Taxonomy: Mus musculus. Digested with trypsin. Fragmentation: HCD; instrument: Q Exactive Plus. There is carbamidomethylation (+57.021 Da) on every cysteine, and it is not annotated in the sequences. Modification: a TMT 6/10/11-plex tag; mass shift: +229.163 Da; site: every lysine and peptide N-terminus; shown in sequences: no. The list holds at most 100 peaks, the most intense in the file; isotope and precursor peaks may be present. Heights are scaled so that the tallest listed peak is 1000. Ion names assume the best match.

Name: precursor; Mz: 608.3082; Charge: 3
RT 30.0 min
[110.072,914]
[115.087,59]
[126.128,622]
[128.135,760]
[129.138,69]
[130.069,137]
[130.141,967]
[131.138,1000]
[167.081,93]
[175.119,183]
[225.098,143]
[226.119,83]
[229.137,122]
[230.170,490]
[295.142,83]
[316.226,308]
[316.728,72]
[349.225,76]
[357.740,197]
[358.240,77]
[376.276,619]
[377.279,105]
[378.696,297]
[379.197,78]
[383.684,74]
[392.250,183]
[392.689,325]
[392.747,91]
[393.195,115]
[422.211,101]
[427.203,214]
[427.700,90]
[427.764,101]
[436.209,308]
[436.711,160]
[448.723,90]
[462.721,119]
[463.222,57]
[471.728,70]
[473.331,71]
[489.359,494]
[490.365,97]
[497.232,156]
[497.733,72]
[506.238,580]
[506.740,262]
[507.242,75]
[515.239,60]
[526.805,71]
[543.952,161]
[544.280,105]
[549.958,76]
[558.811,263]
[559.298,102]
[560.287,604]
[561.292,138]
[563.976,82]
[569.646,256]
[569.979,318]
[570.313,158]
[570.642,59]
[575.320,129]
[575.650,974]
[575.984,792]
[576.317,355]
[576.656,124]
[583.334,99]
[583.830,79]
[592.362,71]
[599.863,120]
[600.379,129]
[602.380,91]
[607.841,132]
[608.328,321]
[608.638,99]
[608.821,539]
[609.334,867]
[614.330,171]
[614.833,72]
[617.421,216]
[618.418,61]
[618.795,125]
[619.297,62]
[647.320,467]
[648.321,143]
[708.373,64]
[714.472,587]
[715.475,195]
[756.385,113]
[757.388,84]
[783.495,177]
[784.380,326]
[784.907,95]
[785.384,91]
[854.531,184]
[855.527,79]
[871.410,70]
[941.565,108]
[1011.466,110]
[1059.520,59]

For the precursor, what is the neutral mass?
Subtract 1.00728 from the m/z and multiply the result by 3: 1821.903 Da.

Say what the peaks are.
tag reporter at 131.138, prec-98^3 at 575.650, tag reporter at 130.141, imm H at 110.072, prec-98^3+i at 575.984, tag reporter at 128.135, tag reporter at 126.128, y1 at 376.276, b3 at 560.287, y4 at 714.472, b8-98^2 at 506.238, y2 at 489.359, intact tag at 230.170, b4 at 647.320, prec-98^3+2i at 576.317, b5 at 784.380, b5^2 at 392.689, b6^2 at 436.209, b8-98^2+i at 506.740, y3 at 617.421, b6-18^2 at 427.203, y4^2 at 357.740, y4+i at 715.475, y6-98 at 854.531, y5-98^2 at 392.250, y5-98 at 783.495, b6^2+i at 436.711, b4+i at 648.321, internal SH at 225.098, b3+i at 561.292, b10-98^2 at 618.795, prec-98^3+3i at 576.656, b7-18^2 at 462.721, b5^2+i at 393.195, a5 at 756.385, b8-98 at 1011.466, y7-98 at 941.565, y1+i at 377.279, y6-98^2 at 427.764, y9-98^2 at 583.334, y2+i at 490.365, b5+i at 785.384, a5+i at 757.388, internal PQ at 226.119, y9-98^2+i at 583.830, y6-98+i at 855.527, y4^2+i at 358.240, y4-17^2 at 349.225, b8-98^2+2i at 507.242, b5-18^2 at 383.684, b6 at 871.410, b7^2 at 471.728, tag reporter at 129.138, b10-98^2+i at 619.297, y3+i at 618.418, b7-18^2+i at 463.222

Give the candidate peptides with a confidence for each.
NTDSHSAS[Phospho]PQLK 99%

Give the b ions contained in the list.
b3, b4, b5, b6 and b7.

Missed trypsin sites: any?
Zero.

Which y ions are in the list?
y1, y2, y3 and y4.